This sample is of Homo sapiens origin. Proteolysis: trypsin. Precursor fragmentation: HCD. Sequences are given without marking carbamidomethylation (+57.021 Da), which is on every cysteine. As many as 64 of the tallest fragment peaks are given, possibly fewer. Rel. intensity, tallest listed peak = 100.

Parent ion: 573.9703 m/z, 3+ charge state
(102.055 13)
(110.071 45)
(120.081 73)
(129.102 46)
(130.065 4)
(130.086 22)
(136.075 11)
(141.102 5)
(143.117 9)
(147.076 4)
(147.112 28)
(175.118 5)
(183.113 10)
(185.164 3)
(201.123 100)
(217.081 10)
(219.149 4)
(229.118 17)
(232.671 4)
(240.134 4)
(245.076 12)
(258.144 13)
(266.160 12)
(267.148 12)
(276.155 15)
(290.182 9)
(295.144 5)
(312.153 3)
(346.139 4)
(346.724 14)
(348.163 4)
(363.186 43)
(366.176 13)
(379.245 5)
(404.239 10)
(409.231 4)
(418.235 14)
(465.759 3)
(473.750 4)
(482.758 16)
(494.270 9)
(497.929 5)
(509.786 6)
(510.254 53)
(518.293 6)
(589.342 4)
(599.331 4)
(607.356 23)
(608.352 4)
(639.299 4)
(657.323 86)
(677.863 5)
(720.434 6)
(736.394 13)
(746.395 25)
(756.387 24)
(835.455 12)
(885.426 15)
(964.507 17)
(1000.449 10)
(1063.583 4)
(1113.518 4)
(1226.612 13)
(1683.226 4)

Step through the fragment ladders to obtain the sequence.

The precursor, m/z 573.9703 with charge state 3+, has neutral mass 1718.889 Da.

y ladder, starting at 19.018 for water plus a proton, read from the C-terminus:
y1 147.112: +128.094 = K
y2 276.155: +129.043 = E
y3 363.186: +87.031 = S
y4 510.254: +147.068 = F
y5 657.323: +147.069 = F
y6 756.387: +99.064 = V
y7 885.426: +129.039 = E
y8 1000.449: +115.023 = D
y10 1226.612: +226.163 = tentatively L/I + L/I
From the final y ion to the full peptide (MH+): 493.28 = an unresolved gap

The b series goes from the N-terminus, and its starting value is a proton (1.007):
b2 229.118: +228.111 = a gap (could be D + L/I, or E + V, or M + P, in either order)
b3 366.176: +137.058 = H
b4 494.270: +128.094 = K
b5 607.356: +113.086 = L/I
b6 720.434: +113.078 = L/I
b7 835.455: +115.021 = D
b8 964.507: +129.052 = E
b9 1063.583: +99.076 = V

That gives [228.111]HKLLDEVFFSEK; these steps do not settle the rest. L stands for leucine or isoleucine, which have the same mass.

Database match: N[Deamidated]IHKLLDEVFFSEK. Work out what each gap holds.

228.111: N[Deamidated]I, 228.111 by calculation
Calculated mass 1718.888 Da; observed 1718.889 Da.

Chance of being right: 99%
Peaks accounted for: immonium E (102.055), immonium H (110.071), immonium F (120.081), y1-H2O (129.102), y1-NH3 (130.086), y1 (147.112), a2 (201.123), internal SE (217.081), b2 (229.118), internal DE (245.076), y2-H2O (258.144), internal HK (266.160), internal FF-CO (267.148), y2 (276.155), internal FF (295.144), b3-H2O (348.163), y3 (363.186), b3 (366.176), internal IHK (379.245), b7-H2O^2 (409.231), b7^2 (418.235), b8-H2O^2 (473.750), b8^2 (482.758), b4 (494.270), y12^3 (497.929), y4 (510.254), b5-H2O (589.342), b5 (607.356), y5 (657.323), y11^2 (677.863), b6 (720.434), y12^2 (746.395), y6 (756.387), b7 (835.455), y7 (885.426), b8 (964.507), y8 (1000.449), b9 (1063.583), y10 (1226.612)